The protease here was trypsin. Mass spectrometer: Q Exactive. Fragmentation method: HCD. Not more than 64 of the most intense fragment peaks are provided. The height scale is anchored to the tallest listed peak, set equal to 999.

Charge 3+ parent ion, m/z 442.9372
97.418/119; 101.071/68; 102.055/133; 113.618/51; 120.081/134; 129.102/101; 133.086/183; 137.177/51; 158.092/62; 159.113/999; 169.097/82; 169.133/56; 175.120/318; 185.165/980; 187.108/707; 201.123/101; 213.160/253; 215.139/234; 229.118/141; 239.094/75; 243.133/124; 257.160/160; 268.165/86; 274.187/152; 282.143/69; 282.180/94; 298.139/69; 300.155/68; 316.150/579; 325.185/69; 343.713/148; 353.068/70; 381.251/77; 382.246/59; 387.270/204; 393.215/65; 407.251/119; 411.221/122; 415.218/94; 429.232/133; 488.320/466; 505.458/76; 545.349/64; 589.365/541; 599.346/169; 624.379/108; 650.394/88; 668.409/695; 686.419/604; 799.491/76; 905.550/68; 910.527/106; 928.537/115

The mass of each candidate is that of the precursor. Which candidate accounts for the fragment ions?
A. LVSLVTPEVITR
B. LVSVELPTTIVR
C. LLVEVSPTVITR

B fits best. The number of matched b and y ions is 3 for A, 9 for B and 5 for C.

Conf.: near certain
Matched peaks: int(VS-CO) 159.113, a2 185.165, int(VS) 187.108, y6-H2O 668.409, y6 686.419, int(SVE) 316.150, y5 589.365, y4 488.320, y1 175.120, b2 213.160, int(TI) 215.139, y3 387.270, y2-NH3 257.160, y2 274.187, y6++ 343.713, int(VE) 229.118, imm E 102.055, int(SVEL) 429.232, int(EL) 243.133, y8 928.537, y8-H2O 910.527, int(VE-CO) 201.123, b3-H2O 282.180, int(VSVE) 415.218, int(VS-H2O) 169.097, b4-H2O 381.251, int(SVE-H2O) 298.139, int(PTT-H2O) 282.143, int(PTT) 300.155, y1-NH3 158.092